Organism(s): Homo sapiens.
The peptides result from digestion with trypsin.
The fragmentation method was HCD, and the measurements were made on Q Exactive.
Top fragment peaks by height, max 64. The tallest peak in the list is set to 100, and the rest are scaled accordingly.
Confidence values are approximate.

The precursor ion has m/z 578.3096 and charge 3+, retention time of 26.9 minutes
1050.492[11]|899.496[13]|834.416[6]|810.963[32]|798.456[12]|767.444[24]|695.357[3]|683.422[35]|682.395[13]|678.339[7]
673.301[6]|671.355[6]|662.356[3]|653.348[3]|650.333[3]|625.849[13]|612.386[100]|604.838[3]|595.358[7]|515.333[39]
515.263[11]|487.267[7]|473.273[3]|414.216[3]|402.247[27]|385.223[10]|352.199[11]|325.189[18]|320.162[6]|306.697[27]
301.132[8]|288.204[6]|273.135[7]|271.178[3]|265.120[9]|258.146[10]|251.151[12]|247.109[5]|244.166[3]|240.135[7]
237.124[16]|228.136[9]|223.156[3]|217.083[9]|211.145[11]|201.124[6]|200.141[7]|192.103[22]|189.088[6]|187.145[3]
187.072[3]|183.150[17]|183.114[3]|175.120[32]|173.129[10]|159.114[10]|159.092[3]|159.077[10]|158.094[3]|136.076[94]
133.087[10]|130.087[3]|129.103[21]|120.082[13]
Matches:
1. YTLHYK[Formyl]TDAPLNIR: 90%
Mods: formylation on K6
Theoretical neutral mass: 1731.8944 Da
Explained intensity: 74%
Source protein: Heat shock protein 75 kDa, mitochondrial (TRAP1, Q12931)
Location: 327-340
Residues whose order the peaks leave open: Y1-T2, L3-H4, Y5-K6
Annotated peaks: y1 (175.120) | y2 (288.204) | y3 (402.247) | y4 (515.333) | y5 (612.386) | y5 2+ (306.697) | y6 (683.422) | y7 (798.456) | y8 (899.496) | b2 (265.120) | b4 (515.263) | b6 (834.416) | b8 (1050.492) | y1-NH3 (158.094) | y2-NH3 (271.178) | y3-NH3 (385.223) | y5-NH3 (595.358) | b2-H2O (247.109) | a2 (237.124) | a4 (487.267) | DA-CO internal (159.077) | PL-CO internal (183.150) | DA internal (187.072) | TD-CO internal (189.088) | LN-CO internal (200.141) | PL internal (211.145) | TD internal (217.083) | LH-CO internal (223.156) | LN internal (228.136) | K[Formyl]T-H2O internal (240.135) | LH internal (251.151) | K[Formyl]T internal (258.146) | HY-CO internal (273.135) | HY internal (301.132) | YK[Formyl] internal (320.162) | PLN internal (325.189) | TLH internal (352.199) | LHY internal (414.216) | immonium Y (136.076)